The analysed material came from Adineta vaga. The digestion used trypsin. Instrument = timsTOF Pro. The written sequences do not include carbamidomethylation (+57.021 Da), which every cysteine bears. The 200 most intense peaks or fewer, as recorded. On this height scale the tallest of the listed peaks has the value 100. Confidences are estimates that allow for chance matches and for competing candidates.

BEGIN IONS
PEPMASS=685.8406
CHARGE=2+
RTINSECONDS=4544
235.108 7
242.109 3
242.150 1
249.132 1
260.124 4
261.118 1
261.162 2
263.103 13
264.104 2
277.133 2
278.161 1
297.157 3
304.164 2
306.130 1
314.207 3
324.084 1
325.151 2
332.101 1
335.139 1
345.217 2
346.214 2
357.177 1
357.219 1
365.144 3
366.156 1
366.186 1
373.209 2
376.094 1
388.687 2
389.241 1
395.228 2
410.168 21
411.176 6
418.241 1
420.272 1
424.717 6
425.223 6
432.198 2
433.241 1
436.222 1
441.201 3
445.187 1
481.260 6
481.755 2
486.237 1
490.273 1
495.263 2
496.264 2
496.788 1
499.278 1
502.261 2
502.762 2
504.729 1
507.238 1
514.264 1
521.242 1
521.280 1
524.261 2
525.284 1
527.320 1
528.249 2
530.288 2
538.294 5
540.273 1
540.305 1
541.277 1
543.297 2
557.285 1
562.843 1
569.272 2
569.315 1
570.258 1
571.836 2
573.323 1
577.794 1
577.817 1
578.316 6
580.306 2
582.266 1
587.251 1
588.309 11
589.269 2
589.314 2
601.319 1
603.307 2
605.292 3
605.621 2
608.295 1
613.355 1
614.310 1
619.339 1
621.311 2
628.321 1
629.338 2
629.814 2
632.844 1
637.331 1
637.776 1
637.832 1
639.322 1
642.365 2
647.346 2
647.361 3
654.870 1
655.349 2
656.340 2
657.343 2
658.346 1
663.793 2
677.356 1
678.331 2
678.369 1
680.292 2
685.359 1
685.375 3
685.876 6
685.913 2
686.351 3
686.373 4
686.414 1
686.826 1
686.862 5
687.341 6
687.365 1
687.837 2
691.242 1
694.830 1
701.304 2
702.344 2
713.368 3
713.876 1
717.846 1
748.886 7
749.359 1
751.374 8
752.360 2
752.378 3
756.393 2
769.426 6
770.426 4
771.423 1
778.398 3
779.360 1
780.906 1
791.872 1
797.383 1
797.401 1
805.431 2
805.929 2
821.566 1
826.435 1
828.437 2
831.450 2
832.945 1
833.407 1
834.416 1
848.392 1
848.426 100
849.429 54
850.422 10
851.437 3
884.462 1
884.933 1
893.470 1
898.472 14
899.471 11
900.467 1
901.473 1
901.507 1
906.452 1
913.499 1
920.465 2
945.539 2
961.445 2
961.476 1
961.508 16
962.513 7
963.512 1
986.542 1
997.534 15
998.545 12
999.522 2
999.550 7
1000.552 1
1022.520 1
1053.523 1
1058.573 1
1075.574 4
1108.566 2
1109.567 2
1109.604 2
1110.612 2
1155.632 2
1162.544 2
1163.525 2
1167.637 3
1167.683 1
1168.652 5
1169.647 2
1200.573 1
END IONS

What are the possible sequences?
  DFFLPYGNIER (prob. 99%)

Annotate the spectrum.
[(235.108, "a2"), (261.162, "internal FL"), (263.103, "b2"), (264.104, "b2 iso1"), (304.164, "y2"), (357.177, "internal NIE"), (410.168, "b3"), (424.717, "y7^2"), (425.223, "y7^2 iso1"), (481.260, "y8^2"), (514.264, "y4-NH3"), (521.280, "internal FLPY"), (588.309, "y5"), (589.314, "y5 iso1"), (628.321, "y10^2"), (751.374, "y6"), (752.378, "y6 iso1"), (848.426, "y7"), (849.429, "y7 iso1"), (961.508, "y8"), (962.513, "y8 iso1"), (963.512, "y8 iso2"), (1108.566, "y9"), (1109.567, "y9 iso1")]
Probably co-isolated: TTGIVEINFTFK (2+), giving b3 260.124, b4 373.209, y3 395.228, b6 601.319, y5 656.340, y6 769.426, y7 898.472, y8 997.534, y10 1167.637